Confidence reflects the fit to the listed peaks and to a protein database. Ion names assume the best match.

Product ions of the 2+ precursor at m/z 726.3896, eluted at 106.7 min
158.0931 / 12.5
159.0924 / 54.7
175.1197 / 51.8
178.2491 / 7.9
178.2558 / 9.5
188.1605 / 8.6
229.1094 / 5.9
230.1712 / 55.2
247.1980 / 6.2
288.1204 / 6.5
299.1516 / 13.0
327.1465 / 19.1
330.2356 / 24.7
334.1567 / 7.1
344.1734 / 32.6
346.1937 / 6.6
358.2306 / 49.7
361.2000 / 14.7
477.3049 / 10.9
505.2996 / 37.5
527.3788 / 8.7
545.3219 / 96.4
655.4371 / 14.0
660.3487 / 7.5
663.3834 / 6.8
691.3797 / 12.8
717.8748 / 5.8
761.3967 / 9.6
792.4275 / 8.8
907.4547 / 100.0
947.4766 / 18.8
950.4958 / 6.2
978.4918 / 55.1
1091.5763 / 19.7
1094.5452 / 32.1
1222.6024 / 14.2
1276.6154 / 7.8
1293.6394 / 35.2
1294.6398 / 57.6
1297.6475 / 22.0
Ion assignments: 158.0931 (y1-NH3), 159.0924 (immonium W), 175.1197 (y1), 230.1712 (cleaved tag), 288.1204 (int. TDA), 330.2356 (a1), 334.1567 (int. FW), 344.1734 (y2-NH3), 358.2306 (b1), 361.2000 (y2), 477.3049 (a2), 505.2996 (b2), 545.3219 (y4), 660.3487 (y5), 663.3834 (a3), 691.3797 (b3), 717.8748 (p-NH3(2+)), 761.3967 (y6), 792.4275 (b4), 907.4547 (b5), 947.4766 (y7), 950.4958 (a6), 978.4918 (b6), 1091.5763 (b7), 1094.5452 (y8)
Proposed peptide: [TMT6plex]-QFWTDAIWR (prob. 99%)
PTMs: a TMT 6/10/11-plex tag on the N-terminus
Formula: C67[13C]4H99N16[15N]O16
Monoisotopic mass: 1450.7560 Da
Precursor mass error: +5.9 ppm
Species: Desulfitobacterium hafniense

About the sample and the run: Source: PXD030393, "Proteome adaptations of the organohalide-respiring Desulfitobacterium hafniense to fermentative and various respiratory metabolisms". The sample was obtained from Desulfitobacterium hafniense DCB-2. Recorded for this sample: strain: DCB-2; material: cells; extract: OFF-Gel peptide fraction; fraction: 04. enzyme=trypsin. Fragmentation was carried out by HCD, with Orbitrap Fusion Lumos as the instrument.